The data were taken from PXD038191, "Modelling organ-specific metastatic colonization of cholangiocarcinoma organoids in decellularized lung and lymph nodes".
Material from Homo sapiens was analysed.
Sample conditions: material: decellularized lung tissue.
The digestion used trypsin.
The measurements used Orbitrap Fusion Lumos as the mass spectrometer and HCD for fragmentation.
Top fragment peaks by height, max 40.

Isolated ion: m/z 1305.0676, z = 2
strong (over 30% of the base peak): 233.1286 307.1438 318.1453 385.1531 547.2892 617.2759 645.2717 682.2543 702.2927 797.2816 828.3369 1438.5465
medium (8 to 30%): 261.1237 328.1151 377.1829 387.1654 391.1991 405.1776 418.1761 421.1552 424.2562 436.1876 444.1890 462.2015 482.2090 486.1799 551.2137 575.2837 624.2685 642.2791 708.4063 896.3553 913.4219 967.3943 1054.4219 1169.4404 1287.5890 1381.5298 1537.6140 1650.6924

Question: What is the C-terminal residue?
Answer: That is lysine (K).

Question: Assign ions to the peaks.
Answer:
ion	m/z
y2	307.1438
y3	436.1876
y4	551.2137
y5	682.2543
y6	797.2816
y7	896.3553
y8	967.3943
y9	1054.4219
y10	1169.4404
y12	1381.5298
y13	1438.5465
y14	1537.6140
y15	1650.6924
b3	385.1531
b4	482.2090
b5	645.2717
b6	702.2927
y3-H2O	418.1761
b8-H2O	828.3369
a5	617.2759
int(PY-CO)	233.1286
int(PY)	261.1237
int(PYG)	318.1453
int(PDD)	328.1151
int(PYGS)	405.1776
int(C[Carbamidomethyl]PY)	421.1552
int(PYGSG)	462.2015
int(PDDSA)	486.1799
int(PYGSGI)	575.2837

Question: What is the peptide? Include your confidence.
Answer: [Gln->pyro-Glu]-QIC[Carbamidomethyl]PYGSGIIVGPDDSAVDMDEC[Carbamidomethyl]K
Probability: 99%